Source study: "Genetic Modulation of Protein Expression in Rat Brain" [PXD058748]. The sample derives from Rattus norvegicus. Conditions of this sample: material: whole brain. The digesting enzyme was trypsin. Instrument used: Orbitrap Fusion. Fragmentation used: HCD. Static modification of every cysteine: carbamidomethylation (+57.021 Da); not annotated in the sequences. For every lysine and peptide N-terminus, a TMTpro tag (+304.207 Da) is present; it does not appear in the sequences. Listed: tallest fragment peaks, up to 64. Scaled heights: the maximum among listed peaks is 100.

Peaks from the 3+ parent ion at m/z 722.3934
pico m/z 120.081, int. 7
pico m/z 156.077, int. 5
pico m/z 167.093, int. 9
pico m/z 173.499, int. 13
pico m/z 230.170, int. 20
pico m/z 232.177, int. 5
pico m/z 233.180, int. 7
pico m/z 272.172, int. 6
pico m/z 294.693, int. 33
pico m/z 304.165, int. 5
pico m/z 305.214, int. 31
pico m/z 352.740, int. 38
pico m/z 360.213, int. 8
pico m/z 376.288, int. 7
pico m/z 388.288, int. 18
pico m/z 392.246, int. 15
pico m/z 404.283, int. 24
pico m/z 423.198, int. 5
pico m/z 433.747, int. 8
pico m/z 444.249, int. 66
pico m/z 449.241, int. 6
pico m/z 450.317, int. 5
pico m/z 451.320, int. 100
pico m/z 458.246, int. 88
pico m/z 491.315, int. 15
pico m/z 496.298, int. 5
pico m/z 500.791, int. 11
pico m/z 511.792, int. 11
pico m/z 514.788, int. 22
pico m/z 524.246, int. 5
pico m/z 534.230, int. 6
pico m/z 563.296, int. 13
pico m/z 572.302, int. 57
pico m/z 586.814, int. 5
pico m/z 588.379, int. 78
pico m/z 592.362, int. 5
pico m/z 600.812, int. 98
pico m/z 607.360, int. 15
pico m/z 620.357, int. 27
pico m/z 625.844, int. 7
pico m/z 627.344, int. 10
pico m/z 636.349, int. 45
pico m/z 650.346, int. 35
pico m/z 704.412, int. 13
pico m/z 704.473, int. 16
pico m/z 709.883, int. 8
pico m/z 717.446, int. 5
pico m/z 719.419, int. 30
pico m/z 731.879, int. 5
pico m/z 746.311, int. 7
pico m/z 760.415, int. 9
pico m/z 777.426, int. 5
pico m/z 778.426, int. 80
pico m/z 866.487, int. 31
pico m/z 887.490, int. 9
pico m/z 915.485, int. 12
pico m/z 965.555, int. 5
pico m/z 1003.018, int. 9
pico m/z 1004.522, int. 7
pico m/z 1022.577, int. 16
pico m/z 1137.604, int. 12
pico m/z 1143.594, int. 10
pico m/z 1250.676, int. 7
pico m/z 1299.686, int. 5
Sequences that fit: {"SVETGHLDGVFMHK": "99%"}
Modified residues: only the fixed ones
Monoisotopic mass: 2164.1596 Da
Share of listed intensity explained: 69%
Backbone bonds with an ion: 12 of 13
Residues whose order the peaks leave open: T4-G5
Matched peaks: Imm-F = 120.081, y2++ = 294.693, internal-GVF = 304.165, tag ion = 305.214, y3++ = 360.213, b1 = 392.246, internal-GHLD = 423.198, y4++ = 433.747, b6-H2O++ = 449.241, y1 = 451.320, b6++ = 458.246, b2 = 491.315, y6++ = 511.792, b7++ = 514.788, b8-H2O++ = 563.296, b8++ = 572.302, y2 = 588.379, a3 = 592.362, b9++ = 600.812, b3 = 620.357, y8++ = 625.844, b10++ = 650.346, y3 = 719.419, b5-H2O = 760.415, b5 = 778.426, y4 = 866.487, a6 = 887.490, b6 = 915.485, y5 = 965.555, y6 = 1022.577, y7 = 1137.604, b8 = 1143.594, b10 = 1299.686